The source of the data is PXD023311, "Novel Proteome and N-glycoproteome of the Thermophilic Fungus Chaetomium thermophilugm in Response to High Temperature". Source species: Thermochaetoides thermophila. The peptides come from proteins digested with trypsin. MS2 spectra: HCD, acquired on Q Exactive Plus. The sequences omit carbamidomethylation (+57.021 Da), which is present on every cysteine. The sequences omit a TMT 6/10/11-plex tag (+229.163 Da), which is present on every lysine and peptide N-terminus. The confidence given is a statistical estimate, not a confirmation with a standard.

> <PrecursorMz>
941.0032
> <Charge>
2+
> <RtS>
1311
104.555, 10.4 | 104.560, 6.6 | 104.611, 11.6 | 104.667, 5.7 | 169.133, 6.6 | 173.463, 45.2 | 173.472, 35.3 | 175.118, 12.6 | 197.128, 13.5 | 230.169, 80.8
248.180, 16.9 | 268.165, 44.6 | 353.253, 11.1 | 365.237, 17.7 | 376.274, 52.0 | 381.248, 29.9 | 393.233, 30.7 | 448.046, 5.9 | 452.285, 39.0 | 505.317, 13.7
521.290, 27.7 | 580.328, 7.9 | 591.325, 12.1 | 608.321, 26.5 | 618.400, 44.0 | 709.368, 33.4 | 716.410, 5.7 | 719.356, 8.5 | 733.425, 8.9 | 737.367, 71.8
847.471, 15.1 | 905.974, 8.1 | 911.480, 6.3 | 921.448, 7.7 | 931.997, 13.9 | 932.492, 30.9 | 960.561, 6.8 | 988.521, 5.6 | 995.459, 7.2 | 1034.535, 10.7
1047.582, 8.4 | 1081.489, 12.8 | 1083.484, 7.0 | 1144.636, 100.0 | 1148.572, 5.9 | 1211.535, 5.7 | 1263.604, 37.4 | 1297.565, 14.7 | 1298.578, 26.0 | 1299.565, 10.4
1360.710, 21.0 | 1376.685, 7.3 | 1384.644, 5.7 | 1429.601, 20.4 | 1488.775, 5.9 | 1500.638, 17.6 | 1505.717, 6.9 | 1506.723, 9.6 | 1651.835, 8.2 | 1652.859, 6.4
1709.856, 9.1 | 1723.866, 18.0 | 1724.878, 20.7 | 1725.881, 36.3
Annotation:
- cleaved tag, 230.17
- a_1, 365.24
- y_1, 376.27
- b_1, 393.23
- y_2, 505.32
- b_2, 521.29
- a_3, 580.33
- b_3, 608.32
- y_3, 618.40
- a_4, 709.37
- y_4-17, 716.41
- b_4-18, 719.36
- y_4, 733.43
- b_4, 737.37
- y_5, 847.47
- b_6, 921.45
- precursor-18^2, 932.00
- precursor-17^2, 932.49
- y_6, 960.56
- b_7, 1034.54
- y_7, 1047.58
- y_8, 1144.64
- b_8, 1148.57
- b_9, 1263.60
- y_10, 1360.71
- b_10, 1376.69
- y_11, 1488.78
- b_11, 1505.72
- b_11 iso1, 1506.72
Top hit: YQSEPSLNDLEK - 99%
PTMs: only the fixed ones
Theoretical neutral mass: 1879.9933 Da
Precursor error: -0.8 ppm
Matched intensity: 56%
Backbone bonds with an ion: 11 of 11
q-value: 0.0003
Protein's organism: Chaetomium thermophilum
Neutral mass: 1879.992 Da